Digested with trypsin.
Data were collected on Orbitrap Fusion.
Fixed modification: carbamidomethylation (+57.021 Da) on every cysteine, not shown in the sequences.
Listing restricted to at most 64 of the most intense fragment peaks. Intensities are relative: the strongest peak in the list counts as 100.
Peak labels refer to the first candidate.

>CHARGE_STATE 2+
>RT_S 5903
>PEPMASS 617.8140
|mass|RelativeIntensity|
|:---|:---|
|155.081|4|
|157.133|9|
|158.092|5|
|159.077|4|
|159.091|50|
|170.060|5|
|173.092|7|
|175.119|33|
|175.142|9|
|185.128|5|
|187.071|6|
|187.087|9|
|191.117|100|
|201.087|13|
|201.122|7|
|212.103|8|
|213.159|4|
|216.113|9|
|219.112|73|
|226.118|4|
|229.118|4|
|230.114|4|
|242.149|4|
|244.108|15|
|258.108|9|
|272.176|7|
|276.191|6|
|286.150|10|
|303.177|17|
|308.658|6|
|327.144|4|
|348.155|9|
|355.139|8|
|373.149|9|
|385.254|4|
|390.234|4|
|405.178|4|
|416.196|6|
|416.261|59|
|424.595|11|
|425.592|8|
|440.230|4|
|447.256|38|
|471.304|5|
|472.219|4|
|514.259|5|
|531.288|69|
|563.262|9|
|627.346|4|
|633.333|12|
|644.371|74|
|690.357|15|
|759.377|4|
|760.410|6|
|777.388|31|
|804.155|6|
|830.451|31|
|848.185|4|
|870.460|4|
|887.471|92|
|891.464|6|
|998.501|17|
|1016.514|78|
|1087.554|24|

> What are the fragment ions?
175.119  y1 +R
303.177  y2 +Q
416.261  y3 +I
531.288  y4 +D
644.371  y5 +I
830.451  y6 +W
887.471  y7 +G
1016.514  y8 +E
1087.554  y9 +A
219.112  b2 +FA
348.155  b3 +E
405.178  b4 +G
158.092  y1-NH3
286.150  y2-NH3
514.259  y4-NH3
627.346  y5-NH3
998.501  y8-H2O
191.117  a2
159.077  int. EG-CO
173.092  int. AE-CO
187.071  int. EG
201.087  int. AE
201.122  int. ID-CO
216.113  int. GW-CO
229.118  int. ID
242.149  int. IQ
244.108  int. GW
258.108  int. AEG
355.139  int. EGW-H2O
373.149  int. EGW
472.219  int. GWID
159.091  imm(W)

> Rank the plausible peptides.
1) FAEGWIDIQR, probability 99%

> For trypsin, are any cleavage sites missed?
Zero missed sites.

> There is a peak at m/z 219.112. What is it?
The m/z 219.112 peak is b2, meaning the first 2 residues (FA), charge 1+.